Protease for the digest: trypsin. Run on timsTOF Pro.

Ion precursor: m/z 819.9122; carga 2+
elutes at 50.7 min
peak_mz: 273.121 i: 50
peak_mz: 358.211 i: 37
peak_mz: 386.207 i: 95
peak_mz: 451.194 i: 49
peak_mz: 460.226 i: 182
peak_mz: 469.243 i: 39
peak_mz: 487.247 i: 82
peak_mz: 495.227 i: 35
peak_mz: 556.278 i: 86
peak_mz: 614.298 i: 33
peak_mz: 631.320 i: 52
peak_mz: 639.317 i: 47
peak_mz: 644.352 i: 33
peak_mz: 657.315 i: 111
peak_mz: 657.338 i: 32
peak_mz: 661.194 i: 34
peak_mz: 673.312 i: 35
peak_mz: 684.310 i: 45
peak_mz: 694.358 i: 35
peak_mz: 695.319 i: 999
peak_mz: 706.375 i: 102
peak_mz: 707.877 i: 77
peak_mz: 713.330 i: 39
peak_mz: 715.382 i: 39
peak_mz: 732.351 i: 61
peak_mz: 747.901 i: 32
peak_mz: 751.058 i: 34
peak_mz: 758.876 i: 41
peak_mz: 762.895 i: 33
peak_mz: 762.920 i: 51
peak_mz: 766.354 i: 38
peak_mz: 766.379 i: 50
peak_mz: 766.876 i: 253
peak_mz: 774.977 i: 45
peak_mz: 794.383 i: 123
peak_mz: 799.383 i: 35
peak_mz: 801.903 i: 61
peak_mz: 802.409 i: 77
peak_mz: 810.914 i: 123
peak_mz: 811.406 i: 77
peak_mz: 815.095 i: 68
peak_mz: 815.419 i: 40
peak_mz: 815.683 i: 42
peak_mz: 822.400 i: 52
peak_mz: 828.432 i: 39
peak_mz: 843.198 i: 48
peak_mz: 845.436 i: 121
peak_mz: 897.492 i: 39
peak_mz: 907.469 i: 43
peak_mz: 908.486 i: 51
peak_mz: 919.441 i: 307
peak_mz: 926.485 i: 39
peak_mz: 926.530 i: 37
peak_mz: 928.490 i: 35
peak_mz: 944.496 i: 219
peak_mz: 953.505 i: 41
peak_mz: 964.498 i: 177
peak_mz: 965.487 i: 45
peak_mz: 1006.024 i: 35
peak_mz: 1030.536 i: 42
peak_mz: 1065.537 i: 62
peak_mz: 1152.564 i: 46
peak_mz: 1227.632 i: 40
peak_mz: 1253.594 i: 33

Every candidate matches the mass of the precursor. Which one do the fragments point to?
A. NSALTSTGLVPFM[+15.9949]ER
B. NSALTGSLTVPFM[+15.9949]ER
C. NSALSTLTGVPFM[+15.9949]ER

A, i.e. NSALTSTGLVPFM[+15.9949]ER. b and y ions matched: 14 for A, 10 for B and 9 for C.

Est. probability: 0.99
Fragment matches:
mz,ion
451.194,y3
695.319,y5
794.383,y6
907.469,y7
964.498,y8
1065.537,y9
1152.564,y10
762.895,y14++
273.121,b3
386.207,b4
487.247,b5
732.351,b8
845.436,b9
944.496,b10
631.320,y5-CH4SO
469.243,b5-H2O
556.278,b6-H2O
657.315,b7-H2O
926.485,b10-H2O
810.914,precursor-H2O++
811.406,precursor-NH3++